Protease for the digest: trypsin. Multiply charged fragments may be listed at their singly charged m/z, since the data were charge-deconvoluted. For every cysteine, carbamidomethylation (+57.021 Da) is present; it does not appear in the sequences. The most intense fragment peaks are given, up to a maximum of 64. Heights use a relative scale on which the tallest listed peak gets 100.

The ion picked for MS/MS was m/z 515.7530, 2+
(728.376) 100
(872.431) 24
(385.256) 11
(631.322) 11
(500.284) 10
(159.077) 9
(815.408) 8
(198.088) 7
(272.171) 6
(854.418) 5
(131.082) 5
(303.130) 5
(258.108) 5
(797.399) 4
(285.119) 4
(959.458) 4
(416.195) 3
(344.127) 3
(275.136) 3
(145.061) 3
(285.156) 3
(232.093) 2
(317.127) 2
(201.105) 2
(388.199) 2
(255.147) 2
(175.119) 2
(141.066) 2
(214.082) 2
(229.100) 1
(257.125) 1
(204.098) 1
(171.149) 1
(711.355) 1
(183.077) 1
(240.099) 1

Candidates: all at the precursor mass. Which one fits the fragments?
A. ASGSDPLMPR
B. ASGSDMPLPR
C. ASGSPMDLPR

Answer C: ASGSPMDLPR. Matched b and y ions per candidate: 8 for A, 9 for B and 11 for C.

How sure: 99%
Explained peaks:
- a2, 131.08
- b2-H2O, 141.07
- int. SG, 145.06
- b2, 159.08
- y1, 175.12
- b3-H2O, 198.09
- int. PM-CO, 201.11
- int. SGS-H2O, 214.08
- int. PM, 229.10
- int. SGS, 232.09
- y2-NH3, 255.15
- y2, 272.17
- a4, 275.14
- b4-H2O, 285.12
- b4, 303.13
- int. PMD, 344.13
- y3, 385.26
- y4, 500.28
- y5, 631.32
- y6-NH3, 711.36
- y6, 728.38
- y7-H2O, 797.40
- y7, 815.41
- y8-H2O, 854.42
- y8, 872.43
- y9, 959.46